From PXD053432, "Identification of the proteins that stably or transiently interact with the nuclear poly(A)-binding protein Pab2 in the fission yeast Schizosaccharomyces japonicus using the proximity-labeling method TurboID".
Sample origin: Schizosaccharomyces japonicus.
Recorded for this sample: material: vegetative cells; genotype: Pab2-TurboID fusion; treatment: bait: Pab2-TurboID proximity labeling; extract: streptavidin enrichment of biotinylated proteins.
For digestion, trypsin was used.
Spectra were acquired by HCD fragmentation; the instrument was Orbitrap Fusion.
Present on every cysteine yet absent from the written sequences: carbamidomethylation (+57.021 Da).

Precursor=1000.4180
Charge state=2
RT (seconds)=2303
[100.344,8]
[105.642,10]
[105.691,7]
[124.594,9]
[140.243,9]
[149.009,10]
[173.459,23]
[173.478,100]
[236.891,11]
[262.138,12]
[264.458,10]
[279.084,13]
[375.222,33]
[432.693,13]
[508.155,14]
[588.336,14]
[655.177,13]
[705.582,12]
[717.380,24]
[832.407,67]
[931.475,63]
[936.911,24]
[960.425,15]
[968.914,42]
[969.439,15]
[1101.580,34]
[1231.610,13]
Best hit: M[Oxidation]MDNM[Oxidation]DEGIVDENVLDK
Est. probability: 60%
Other contenders: MM[Oxidation]DNM[Oxidation]DEGIVDENVLDK 40%
From protein: Translation initiation factor eIF4G (tif471, B6JZC5) | Residues: 967-983
Assignments for the leading candidate: 832.41 is y7; 931.48 is y8; 1101.58 is y10; 375.22 is y3; 717.38 is y6; 588.34 is y5; 508.16 is b4; 279.08 is b2; 262.14 is y2